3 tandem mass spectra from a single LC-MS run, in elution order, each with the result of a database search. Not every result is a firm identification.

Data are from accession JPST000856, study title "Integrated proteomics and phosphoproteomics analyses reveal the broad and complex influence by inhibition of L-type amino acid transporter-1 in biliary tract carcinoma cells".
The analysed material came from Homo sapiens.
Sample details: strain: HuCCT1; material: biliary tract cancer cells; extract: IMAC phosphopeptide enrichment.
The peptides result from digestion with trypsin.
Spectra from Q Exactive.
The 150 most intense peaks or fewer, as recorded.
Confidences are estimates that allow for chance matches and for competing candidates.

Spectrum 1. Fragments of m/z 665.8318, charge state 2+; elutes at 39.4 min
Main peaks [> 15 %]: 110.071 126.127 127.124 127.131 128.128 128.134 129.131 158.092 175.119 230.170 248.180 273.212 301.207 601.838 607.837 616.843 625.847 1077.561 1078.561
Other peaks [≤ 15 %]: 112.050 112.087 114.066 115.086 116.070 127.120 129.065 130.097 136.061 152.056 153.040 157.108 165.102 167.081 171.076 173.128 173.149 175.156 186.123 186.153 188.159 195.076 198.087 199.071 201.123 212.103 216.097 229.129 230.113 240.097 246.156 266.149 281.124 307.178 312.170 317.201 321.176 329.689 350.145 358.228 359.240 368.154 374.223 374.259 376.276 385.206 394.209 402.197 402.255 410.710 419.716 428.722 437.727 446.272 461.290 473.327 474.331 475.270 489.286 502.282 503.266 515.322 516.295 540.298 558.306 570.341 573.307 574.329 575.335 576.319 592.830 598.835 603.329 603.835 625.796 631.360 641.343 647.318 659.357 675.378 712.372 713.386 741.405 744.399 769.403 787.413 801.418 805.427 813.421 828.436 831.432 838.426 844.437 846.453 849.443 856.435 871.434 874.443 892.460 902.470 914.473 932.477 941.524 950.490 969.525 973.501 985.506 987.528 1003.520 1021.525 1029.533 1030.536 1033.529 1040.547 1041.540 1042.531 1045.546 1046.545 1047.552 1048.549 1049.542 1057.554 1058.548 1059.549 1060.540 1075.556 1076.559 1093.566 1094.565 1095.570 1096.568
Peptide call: (tmt)-ATSS(ph)TQSLAR, likely, 75% or (tmt)-ATSST(ph)QSLAR, unlikely, 20%
Peak assignments (top candidate): 112.087 (Imm-R-NH3) | 126.127 (reporter ion) | 127.120 (reporter ion) | 127.124 (reporter ion) | 127.131 (reporter ion) | 128.128 (reporter ion) | 128.134 (reporter ion) | 129.131 (reporter ion) | 157.108 (y1-H2O+) | 158.092 (y1-NH3+) | 175.119 (y1+) | 229.129 (y2-NH3+) | 230.170 (whole tag) | 246.156 (y2+) | 273.212 (a1+) | 301.207 (b1+) | 359.240 (y3+) | 374.259 (a2+) | 402.255 (b2+) | 446.272 (y4+) | 461.290 (a3+) | 489.286 (b3+) | 558.306 (b4-H3PO4+) | 574.329 (y5+) | 616.843 (p-H3PO4++) | 659.357 (b5-H3PO4+) | 675.378 (y6+) | 744.399 (y7-H3PO4+) | 787.413 (b6-H3PO4+) | 831.432 (y8-H3PO4+) | 874.443 (b7-H3PO4+) | 932.477 (y9-H3PO4+) | 987.528 (b8-H3PO4+)

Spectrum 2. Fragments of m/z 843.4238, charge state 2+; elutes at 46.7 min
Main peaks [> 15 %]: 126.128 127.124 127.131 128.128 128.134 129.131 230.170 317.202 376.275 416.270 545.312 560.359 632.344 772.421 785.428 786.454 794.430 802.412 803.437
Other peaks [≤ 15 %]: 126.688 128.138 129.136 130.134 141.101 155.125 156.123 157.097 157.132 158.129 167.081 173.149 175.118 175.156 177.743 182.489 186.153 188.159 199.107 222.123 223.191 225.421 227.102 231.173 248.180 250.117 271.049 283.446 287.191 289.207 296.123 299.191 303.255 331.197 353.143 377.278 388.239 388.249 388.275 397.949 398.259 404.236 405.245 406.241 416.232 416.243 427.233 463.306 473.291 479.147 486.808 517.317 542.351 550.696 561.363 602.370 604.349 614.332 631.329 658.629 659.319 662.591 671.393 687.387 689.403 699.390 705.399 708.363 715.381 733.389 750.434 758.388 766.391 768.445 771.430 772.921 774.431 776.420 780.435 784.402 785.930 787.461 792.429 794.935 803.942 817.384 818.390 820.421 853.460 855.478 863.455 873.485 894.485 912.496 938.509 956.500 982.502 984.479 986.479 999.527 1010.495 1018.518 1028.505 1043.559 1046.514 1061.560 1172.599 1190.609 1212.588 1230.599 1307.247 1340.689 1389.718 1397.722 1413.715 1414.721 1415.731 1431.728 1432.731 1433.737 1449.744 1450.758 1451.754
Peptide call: (tmt)-SVESTS(ph)PEPSK(tmt), probable, 95%
Share of listed intensity explained: 74%
Peak assignments: 126.128 (reporter ion) | 127.124 (reporter ion) | 127.131 (reporter ion) | 128.128 (reporter ion) | 128.134 (reporter ion) | 128.138 (reporter ion) | 129.131 (reporter ion) | 129.136 (reporter ion) | 130.134 (reporter ion) | 199.107 (internal PE-CO) | 227.102 (internal PE) | 230.170 (whole tag) | 231.173 (whole tag iso1) | 289.207 (a1+) | 317.202 (b1+) | 376.275 (y1+) | 377.278 (y1+ iso1) | 388.275 (a2+) | 398.259 (b2-H2O+) | 416.270 (b2+) | 463.306 (y2+) | 517.317 (a3+) | 542.351 (y3-H2O+) | 545.312 (b3+) | 560.359 (y3+) | 561.363 (y3+ iso1) | 604.349 (a4+) | 614.332 (b4-H2O+) | 632.344 (b4+) | 671.393 (y4-H2O+) | 689.403 (y4+) | 705.399 (a5+) | 715.381 (b5-H2O+) | 733.389 (b5+) | 768.445 (y5-H2O+) | 786.454 (y5+) | 787.461 (y5+ iso1) | 794.430 (p-H3PO4++) | 794.935 (p-H3PO4++ iso1) | 802.412 (b6-H3PO4+) | 855.478 (y6-H3PO4+) | 1028.505 (b8-H3PO4+) | 1043.559 (y8-H3PO4+) | 1172.599 (y9-H3PO4+) | 1212.588 (b10-H3PO4+)

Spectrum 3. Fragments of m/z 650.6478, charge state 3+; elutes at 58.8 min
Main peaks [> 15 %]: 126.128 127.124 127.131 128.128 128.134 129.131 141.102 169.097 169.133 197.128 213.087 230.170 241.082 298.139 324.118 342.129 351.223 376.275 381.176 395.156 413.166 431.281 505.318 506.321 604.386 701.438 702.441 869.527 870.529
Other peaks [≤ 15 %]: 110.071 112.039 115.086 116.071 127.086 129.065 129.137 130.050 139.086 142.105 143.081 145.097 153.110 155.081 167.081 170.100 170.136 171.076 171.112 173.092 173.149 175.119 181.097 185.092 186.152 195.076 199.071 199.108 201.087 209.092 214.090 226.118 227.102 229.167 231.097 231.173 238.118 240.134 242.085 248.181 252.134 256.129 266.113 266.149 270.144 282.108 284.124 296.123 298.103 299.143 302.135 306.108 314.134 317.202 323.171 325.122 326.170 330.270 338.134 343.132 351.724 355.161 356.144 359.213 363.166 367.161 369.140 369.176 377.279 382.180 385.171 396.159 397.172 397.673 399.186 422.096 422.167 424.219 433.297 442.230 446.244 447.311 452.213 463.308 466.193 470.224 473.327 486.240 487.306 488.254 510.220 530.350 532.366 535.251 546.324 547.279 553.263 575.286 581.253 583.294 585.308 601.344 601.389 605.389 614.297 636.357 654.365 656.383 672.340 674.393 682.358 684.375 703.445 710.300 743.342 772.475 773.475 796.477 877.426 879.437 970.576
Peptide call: (ac)-SET(ph)APAETATPAPVEK(tmt), possible, 60% or (ac)-S(ph)ETAPAETATPAPVEK(tmt), unlikely, 25% or (ac)-SETAPAETAT(ph)PAPVEK(tmt), unlikely, 10%
Peak assignments (top candidate): 126.128 (reporter ion) | 127.124 (reporter ion) | 127.131 (reporter ion) | 128.128 (reporter ion) | 128.134 (reporter ion) | 129.131 (reporter ion) | 129.137 (reporter ion) | 230.170 (whole tag) | 231.097 (a2+) | 231.173 (whole tag iso1) | 240.134 (internal APA) | 241.082 (b2-H2O+) | 242.085 (b2-H2O+ iso1) | 252.134 (internal ATP-H2O) | 266.149 (internal PAP) | 270.144 (internal ATP) | 284.124 (internal AET-H2O) | 298.139 (internal PAE) | 299.143 (internal PAE iso1) | 302.135 (internal AET) | 326.170 (internal PVE) | 342.129 (b3-H3PO4+) | 343.132 (b3-H3PO4+ iso1) | 351.223 (y4++) | 351.724 (y4++ iso1) | 369.176 (internal APAE) | 376.275 (y1+) | 377.279 (y1+ iso1) | 399.186 (internal PAET) | 413.166 (b4-H3PO4+) | 422.096 (b3-H2O+) | 470.224 (internal PAETA) | 487.306 (y2-H2O+) | 505.318 (y2+) | 506.321 (y2+ iso1) | 510.220 (b5-H3PO4+) | 581.253 (b6-H3PO4+) | 604.386 (y3+) | 605.389 (y3+ iso1) | 636.357 (y10++) | 701.438 (y4+) | 702.441 (y4+ iso1) | 703.445 (y4+ iso2) | 710.300 (b7-H3PO4+) | 772.475 (y5+) | 773.475 (y5+ iso1) | 869.527 (y6+) | 870.529 (y6+ iso1) | 970.576 (y7+)